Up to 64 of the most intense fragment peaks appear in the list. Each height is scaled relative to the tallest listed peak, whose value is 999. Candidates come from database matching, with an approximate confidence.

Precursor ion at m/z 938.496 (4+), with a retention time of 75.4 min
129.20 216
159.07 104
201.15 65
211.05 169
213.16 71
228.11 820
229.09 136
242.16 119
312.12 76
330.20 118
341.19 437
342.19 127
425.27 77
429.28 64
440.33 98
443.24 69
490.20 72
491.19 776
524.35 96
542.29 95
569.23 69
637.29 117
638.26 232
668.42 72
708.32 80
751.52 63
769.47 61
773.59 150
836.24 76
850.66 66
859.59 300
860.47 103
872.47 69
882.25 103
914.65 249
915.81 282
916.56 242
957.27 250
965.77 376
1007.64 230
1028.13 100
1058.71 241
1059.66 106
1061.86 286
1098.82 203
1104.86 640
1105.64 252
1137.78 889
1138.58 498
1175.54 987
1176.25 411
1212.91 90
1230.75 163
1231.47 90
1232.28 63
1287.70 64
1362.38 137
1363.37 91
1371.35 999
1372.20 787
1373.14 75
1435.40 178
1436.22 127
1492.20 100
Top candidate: VQLVETVIKPALAN(deam)GTWVIGDRHDLSTQAYQGGGR
Match confidence: likely
Also possible: VQLVETVIKPALANGTWVIGDRHDLSTQ(deam)AYQGGGR [long shot]; VQLVETVIKPALANGTWVIGDRHDLSTQAYQ(deam)GGGR [long shot]
Fragment annotation for the leading candidate:
| m/z | ion |
|---|---|
| 637.29 | y6 |
| 708.32 | y7 +A |
| 836.24 | y8 +Q |
| 773.59 | y14²⁺ |
| 859.59 | y16²⁺ +GD |
| 915.81 | y17²⁺ +I |
| 965.77 | y18²⁺ +V |
| 1058.71 | y19²⁺ +W |
| 1230.75 | y23²⁺ |
| 1371.35 | y26²⁺ +PAL |
| 914.65 | y26³⁺ |
| 1435.40 | y27²⁺ +K |
| 1492.20 | y28²⁺ +I |
| 1028.13 | y29³⁺ +V |
| 1061.86 | y30³⁺ +T |
| 1104.86 | y31³⁺ +E |
| 1175.54 | y33³⁺ +LV |
| 228.11 | b2 +VQ |
| 341.19 | b3 +L |
| 440.33 | b4 +V |
| 769.47 | b7 +ETV |
| 872.47 | b24³⁺ |
| 1362.38 | y26-H2O²⁺ |
| 211.05 | b2-NH3 |
| 751.52 | b7-H2O |
| 882.25 | y25³⁺ or b8 |
| 957.27 | y27³⁺ or y18-NH3²⁺ |
| 159.07 | imm W |

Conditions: Proteolysis: trypsin. Acquired on Orbitrap Fusion with HCD. Fragment m/z values are accurate only to about 0.5.